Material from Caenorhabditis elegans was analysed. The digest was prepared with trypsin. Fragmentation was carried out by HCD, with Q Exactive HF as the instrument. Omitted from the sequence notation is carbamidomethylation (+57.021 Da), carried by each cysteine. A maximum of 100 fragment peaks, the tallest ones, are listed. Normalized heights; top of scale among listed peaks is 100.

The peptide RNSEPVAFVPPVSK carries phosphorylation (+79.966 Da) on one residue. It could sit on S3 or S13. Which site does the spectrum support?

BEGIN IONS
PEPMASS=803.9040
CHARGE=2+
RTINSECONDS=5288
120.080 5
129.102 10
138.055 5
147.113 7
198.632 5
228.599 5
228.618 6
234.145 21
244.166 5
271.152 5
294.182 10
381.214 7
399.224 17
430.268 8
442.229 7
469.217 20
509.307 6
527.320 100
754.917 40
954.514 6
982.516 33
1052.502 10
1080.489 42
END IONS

Agreement with y2 at 234.145, y5 at 527.320 and b9 at 1080.489 is found for S3 but not for S13. Position of the modification: S3. Written out: RNS[Phospho]EPVAFVPPVSK.

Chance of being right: 0.99
Identified fragments:
527.320: y5
1080.489: b9
754.917: precursor-H3PO4^2
982.516: b9-H3PO4
234.145: y2
469.217: b4-H3PO4
294.182: internal VPP
129.102: y1-H2O
430.268: y4
381.214: internal PPVS
147.113: y1
442.229: b8-H3PO4^2
509.307: y5-H2O
120.080: immonium F
271.152: b2